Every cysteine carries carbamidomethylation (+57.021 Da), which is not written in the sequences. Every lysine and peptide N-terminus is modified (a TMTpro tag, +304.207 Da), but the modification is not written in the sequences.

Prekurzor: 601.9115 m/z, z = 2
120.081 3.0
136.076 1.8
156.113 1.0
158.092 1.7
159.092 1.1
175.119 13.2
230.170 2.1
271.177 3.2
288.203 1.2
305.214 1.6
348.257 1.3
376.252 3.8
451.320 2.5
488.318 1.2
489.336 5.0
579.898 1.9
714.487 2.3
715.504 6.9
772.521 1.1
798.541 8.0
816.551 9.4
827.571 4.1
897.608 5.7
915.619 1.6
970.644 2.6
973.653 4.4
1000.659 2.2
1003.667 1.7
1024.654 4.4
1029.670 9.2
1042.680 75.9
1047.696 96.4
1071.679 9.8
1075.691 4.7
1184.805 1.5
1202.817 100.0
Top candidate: ALLLTVLR, probability 0.99
Mods: only the fixed ones; Molecular formula: C50[13C]7H104N12[15N]2O13; Calculated monoisotopic mass: 1201.8083 Da; Precursor error: +0.1 ppm; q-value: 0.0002; Observed mass: 1201.808 Da; Order not shown by the fragments: none
Marked peaks:
158.092 y1-NH3
175.119 y1
271.177 y2-NH3
288.203 y2
305.214 intact tag
348.257 a1
376.252 b1
488.318 y4
489.336 b2
714.487 y6
715.504 b4
798.541 b5-H2O
816.551 b5
827.571 y7
897.608 b6-H2O
915.619 b6
1202.817 parent

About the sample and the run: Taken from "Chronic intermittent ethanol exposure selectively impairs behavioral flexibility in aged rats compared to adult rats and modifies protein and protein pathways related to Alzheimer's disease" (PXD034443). The sample was taken from Rattus norvegicus. The sample: material: hippocampus; time: young adult (8 weeks old at start); tmt mix: ethanol gavage and water gavage rats; fraction: 6. The digesting enzyme was trypsin. MS/MS acquired on Q Exactive HF.